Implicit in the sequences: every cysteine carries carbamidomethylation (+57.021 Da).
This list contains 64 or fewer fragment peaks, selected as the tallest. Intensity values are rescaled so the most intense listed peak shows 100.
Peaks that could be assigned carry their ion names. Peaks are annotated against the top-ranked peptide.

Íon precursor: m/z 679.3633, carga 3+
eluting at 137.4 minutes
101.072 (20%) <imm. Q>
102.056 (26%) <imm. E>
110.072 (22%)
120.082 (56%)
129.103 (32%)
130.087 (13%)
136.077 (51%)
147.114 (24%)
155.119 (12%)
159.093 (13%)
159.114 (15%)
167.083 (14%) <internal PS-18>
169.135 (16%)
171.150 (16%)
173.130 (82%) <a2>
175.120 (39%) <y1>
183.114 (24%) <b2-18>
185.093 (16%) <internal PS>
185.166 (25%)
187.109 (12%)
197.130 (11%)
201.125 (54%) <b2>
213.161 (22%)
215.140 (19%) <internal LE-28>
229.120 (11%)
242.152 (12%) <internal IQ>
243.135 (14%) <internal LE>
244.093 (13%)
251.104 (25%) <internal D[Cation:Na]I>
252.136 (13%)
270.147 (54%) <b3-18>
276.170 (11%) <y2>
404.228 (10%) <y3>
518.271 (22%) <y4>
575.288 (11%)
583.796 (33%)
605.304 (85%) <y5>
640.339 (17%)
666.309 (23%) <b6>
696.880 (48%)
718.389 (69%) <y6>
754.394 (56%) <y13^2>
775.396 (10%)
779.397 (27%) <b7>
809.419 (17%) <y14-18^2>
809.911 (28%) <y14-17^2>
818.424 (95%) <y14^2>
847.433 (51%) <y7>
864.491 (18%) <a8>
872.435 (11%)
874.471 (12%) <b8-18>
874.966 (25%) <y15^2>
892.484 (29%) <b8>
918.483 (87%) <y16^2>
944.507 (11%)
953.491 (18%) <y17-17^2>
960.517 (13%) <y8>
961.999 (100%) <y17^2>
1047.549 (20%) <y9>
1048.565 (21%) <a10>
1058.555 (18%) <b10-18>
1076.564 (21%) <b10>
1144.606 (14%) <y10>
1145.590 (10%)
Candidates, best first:
- ISSIQDILPSLELSNQTR plus a sodium ion in place of a proton (+21.982 Da), site not determined [0.90]
Organism: Candida albicans | Precursor neutral mass: 2035.068 Da

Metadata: This sample is of Candida albicans origin. Conditions of this sample: material: isolated mitochondria; extract: FASP trypsin digest. Proteolytic enzyme: trypsin. Instrument and fragmentation method: LTQ Orbitrap Elite, HCD.